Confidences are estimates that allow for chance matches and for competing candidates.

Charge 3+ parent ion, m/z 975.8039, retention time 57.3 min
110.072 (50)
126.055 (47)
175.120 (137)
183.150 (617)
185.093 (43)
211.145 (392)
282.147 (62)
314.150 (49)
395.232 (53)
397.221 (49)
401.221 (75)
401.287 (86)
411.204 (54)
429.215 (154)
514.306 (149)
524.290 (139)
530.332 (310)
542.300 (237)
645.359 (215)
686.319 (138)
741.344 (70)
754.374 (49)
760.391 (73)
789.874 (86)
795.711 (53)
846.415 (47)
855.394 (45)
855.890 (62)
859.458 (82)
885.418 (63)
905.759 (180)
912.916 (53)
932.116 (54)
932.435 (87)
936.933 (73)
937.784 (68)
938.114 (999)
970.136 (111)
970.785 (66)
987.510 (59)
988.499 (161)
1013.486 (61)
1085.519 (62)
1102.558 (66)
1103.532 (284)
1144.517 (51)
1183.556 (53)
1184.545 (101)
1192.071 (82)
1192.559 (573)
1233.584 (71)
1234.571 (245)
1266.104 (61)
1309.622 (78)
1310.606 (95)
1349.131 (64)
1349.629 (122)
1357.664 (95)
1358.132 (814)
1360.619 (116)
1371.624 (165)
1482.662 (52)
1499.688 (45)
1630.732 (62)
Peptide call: LPPSFPGNKDELMQHMDEVN(+0.98)DELIR, 99%
Calculated monoisotopic mass: 2924.3684 Da | Measured neutral mass: 2924.390 Da | Residues the ladder does not order: P6-D10, E11-L12
Ion assignments: 938.114 = y24+++ | 1358.132 = y23++ | 183.150 = a2+ | 1192.559 = y20++ | 211.145 = b2+ | 530.332 = y4+ | 1103.532 = y9+ | 1234.571 = y10+ | 542.300 = b5+ | 645.359 = y5+ | 905.759 = y23+++ | 1371.624 = y11+ | 988.499 = y8+ | 429.215 = int. PPSF | 514.306 = a5+ | 524.290 = b5-H2O+ | 686.319 = y11++ | 175.120 = y1+ | 1349.629 = y23-NH3++ | 970.136 = p-NH3+++ | 1310.606 = b23-H2O++ | 401.287 = y3+ | 859.458 = y7+ | 1309.622 = y22++ | 760.391 = y6+ | 936.933 = y15++ | 741.344 = y12-H2O++ | 1349.131 = y23-H2O++ | 282.147 = int. PPS | 1085.519 = y9-H2O+ | 1630.732 = y13+ | 1266.104 = y21++ | 1183.556 = y20-H2O++ | 395.232 = b4+ | 1482.662 = y12-NH3+ | 110.072 = imm. H | 397.221 = int. PGNK | 846.415 = b15++ | 1499.688 = y12+ | 185.093 = int. PS

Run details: Species of origin: Homo sapiens. enzyme=trypsin. Fragmentation method: HCD.